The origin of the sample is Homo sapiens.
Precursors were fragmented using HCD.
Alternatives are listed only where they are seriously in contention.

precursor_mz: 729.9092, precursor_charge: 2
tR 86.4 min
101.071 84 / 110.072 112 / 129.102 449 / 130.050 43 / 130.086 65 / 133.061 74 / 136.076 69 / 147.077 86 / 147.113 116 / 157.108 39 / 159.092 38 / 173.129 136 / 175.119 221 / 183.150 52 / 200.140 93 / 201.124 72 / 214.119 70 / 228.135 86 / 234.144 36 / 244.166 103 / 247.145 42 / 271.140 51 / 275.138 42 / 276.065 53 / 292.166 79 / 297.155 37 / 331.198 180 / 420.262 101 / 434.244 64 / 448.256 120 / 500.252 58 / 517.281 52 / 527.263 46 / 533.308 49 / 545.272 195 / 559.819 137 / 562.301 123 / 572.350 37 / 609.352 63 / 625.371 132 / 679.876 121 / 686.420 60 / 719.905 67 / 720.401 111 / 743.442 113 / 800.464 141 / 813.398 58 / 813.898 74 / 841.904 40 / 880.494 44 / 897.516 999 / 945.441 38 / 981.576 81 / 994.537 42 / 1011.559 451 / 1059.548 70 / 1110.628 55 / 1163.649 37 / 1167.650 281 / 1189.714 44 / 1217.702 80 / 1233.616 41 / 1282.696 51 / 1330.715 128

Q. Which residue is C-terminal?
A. Arginine, i.e. R.

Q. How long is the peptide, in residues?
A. Peptide length = 14 residues.

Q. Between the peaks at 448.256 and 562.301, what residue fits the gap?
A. The residue mass of asparagine (N) is 114.043, which matches the gap of 114.045.

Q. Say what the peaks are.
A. y1 175.12 | y5 533.31 | y7 743.44 | y8 800.46 | y9 897.52 | y10 1011.56 | y11 1110.63 | y12 1167.65 | y13 1330.72 | b2 292.17 | b4 448.26 | b5 562.30 | y1-H2O 157.11 | y9-NH3 880.49 | y10-NH3 994.54 | b2-NH3 275.14 | b5-NH3 545.27 | a4 420.26 | VN internal 214.12 | GVN internal 271.14 | imm Y 136.08

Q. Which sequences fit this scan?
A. {"KYGVNPGPIVGTTR": 0.99}